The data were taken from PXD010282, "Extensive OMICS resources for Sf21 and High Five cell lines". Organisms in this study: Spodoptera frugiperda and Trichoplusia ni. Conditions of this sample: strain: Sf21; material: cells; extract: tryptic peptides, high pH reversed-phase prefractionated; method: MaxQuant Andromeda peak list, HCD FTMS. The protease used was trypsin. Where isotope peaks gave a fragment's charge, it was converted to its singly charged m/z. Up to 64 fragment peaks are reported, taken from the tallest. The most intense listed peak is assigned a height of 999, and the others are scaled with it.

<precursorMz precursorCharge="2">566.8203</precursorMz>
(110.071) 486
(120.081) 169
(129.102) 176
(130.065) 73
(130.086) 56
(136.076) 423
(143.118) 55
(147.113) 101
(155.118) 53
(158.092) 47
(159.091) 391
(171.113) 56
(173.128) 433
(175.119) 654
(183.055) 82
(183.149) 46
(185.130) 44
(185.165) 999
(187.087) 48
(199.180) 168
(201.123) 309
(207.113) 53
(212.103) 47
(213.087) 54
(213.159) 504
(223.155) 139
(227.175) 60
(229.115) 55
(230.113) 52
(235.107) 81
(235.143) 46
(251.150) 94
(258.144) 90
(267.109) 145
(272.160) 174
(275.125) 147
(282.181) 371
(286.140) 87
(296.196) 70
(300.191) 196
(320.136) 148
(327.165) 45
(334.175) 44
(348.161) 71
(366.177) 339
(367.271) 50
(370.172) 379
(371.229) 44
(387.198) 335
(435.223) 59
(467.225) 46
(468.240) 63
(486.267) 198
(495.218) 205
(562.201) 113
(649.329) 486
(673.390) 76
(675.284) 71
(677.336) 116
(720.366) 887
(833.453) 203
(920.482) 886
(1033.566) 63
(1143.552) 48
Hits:
1. VLSIAYVPDR - 99%
Modifications: none
Precursor error: -2.4 ppm
Explained intensity: 64%
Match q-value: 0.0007
Order not shown by the fragments: P8-D9
Labelled peaks: {"y1": 175.12, "y3": 387.20, "y4": 486.27, "y5": 649.33, "y6": 720.37, "y7": 833.45, "y8": 920.48, "y9": 1033.57, "b2": 213.16, "b3": 300.19, "y1-NH3": 158.09, "y3-NH3": 370.17, "b3-H2O": 282.18, "a2": 185.17, "LS-CO internal": 173.13, "IA internal": 185.13, "LS internal": 201.12, "AY-CO internal": 207.11, "PD internal": 213.09, "AY internal": 235.11, "SIA internal": 272.16, "AYV internal": 334.18, "SIAY internal": 435.22, "imm(Y)": 136.08}